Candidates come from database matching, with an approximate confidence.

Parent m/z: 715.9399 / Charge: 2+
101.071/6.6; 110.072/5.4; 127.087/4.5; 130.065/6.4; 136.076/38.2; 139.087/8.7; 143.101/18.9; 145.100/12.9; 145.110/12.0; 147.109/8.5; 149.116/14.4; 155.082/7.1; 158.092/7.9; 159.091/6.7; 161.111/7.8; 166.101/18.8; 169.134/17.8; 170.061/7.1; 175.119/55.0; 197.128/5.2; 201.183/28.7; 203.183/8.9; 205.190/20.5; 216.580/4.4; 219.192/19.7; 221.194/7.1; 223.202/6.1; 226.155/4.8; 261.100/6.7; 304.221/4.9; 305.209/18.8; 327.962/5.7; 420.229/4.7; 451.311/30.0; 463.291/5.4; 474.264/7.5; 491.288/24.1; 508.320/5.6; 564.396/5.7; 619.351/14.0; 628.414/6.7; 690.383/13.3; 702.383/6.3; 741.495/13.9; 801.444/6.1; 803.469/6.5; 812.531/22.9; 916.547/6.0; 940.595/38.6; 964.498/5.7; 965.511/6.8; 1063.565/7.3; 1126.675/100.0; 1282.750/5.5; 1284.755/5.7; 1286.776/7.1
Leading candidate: [iTRAQ8plex]-WQALLVQIR
Confidence: 0.99
Calculated monoisotopic mass: 1429.8712 Da; Error: -4.2 ppm; Backbone bonds with an ion: 6 of 8; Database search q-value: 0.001; Neutral mass: 1429.865 Da
Peaks accounted for:
101.071/6.6 Q immonium; 110.072/5.4 n/a; 127.087/4.5 n/a; 130.065/6.4 n/a; 136.076/38.2 n/a; 139.087/8.7 n/a; 143.101/18.9 n/a; 145.100/12.9 n/a; 145.110/12.0 n/a; 147.109/8.5 n/a; 149.116/14.4 n/a; 155.082/7.1 n/a; 158.092/7.9 y(1)-NH3+; 159.091/6.7 W immonium; 161.111/7.8 n/a; 166.101/18.8 n/a; 169.134/17.8 n/a; 170.061/7.1 n/a; 175.119/55.0 y(1)+; 197.128/5.2 n/a; 201.183/28.7 n/a; 203.183/8.9 n/a; 205.190/20.5 n/a; 216.580/4.4 n/a; 219.192/19.7 n/a; 221.194/7.1 n/a; 223.202/6.1 n/a; 226.155/4.8 n/a; 261.100/6.7 n/a; 304.221/4.9 n/a; 305.209/18.8 cleaved tag; 327.962/5.7 n/a; 420.229/4.7 n/a; 451.311/30.0 n/a; 463.291/5.4 a(1)+; 474.264/7.5 n/a; 491.288/24.1 b(1)+; 508.320/5.6 n/a; 564.396/5.7 n/a; 619.351/14.0 b(2)+; 628.414/6.7 y(5)+; 690.383/13.3 b(3)+; 702.383/6.3 n/a; 741.495/13.9 y(6)+; 801.444/6.1 n/a; 803.469/6.5 b(4)+; 812.531/22.9 y(7)+; 916.547/6.0 b(5)+; 940.595/38.6 y(8)+; 964.498/5.7 n/a; 965.511/6.8 n/a; 1063.565/7.3 n/a; 1126.675/100.0 b(7)-NH3+; 1282.750/5.5 n/a; 1284.755/5.7 n/a; 1286.776/7.1 n/a

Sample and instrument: Protein cleavage by trypsin. The experiment used Q Exactive as its mass spectrometer.